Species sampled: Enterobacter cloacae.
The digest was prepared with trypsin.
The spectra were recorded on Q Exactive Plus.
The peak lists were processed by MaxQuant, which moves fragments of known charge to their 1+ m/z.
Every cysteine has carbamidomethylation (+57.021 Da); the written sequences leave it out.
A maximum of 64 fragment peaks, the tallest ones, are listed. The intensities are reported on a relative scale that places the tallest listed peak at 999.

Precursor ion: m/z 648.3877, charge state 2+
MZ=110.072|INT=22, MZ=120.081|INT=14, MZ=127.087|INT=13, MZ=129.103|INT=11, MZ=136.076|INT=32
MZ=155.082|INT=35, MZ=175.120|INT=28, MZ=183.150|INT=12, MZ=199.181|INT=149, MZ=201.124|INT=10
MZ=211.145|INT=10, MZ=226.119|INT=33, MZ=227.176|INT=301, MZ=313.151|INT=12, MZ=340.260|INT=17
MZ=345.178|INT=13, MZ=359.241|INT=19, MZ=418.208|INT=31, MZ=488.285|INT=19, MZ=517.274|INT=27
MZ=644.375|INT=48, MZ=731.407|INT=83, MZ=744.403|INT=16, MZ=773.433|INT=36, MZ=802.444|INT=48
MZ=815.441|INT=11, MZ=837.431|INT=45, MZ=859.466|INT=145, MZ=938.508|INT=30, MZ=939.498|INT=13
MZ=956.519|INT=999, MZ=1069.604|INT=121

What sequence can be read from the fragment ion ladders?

The precursor at m/z 648.3877, charge 2+, has a neutral mass of 1294.761 Da.

Here is the y series, read from the C-terminus and starting from water plus a proton (19.018):
y1 175.120: +156.102 = R
y3 359.241: +184.121 = possibly A + L/I (order not shown)
y4 488.285: +129.044 = E
y 644.375: +156.090 = possibly R, or G + V (order not shown)
y 731.407: +87.032 = S
y 802.444: +71.037 = A
y 859.466: +57.022 = G
y 956.519: +97.053 = P
y 1069.604: +113.085 = L/I
The whole peptide (MH+) lies 226.16 above the last y ion, matching a mass that would fit L/I + L/I

b ladder, starting at 1.007 for a proton, read from the N-terminus:
b2 227.176: +226.169 = a mass that would fit L/I + L/I
b3 340.260: +113.084 = L/I

Partial sequence: [gap 226.169]LPGAS[gap 156.090]E[gap 184.121]R. Mass does not tell L from I, so L stands for either.

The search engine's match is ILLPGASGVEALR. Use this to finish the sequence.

The gap of 226.169 is IL, calculated 226.168.
The gap of 156.090 is GV, calculated 156.090.
The gap of 184.121 is AL, calculated 184.121.
Total: 1294.761 Da calculated, 1294.761 Da from the precursor.

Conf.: near certain
Fragment matches:
y1 175.120
y3 359.241
y4 488.285
y6 644.375
y7 731.407
y8 802.444
y9 859.466
y10 956.519
y11 1069.604
b2 227.176
b3 340.260
y10-18 938.508
y10-17 939.498
a2 199.181
int. PG-28 127.087
int. PG 155.082
int. LP-28 183.150
int. LP 211.145
int. PGA 226.119
int. PGAS 313.151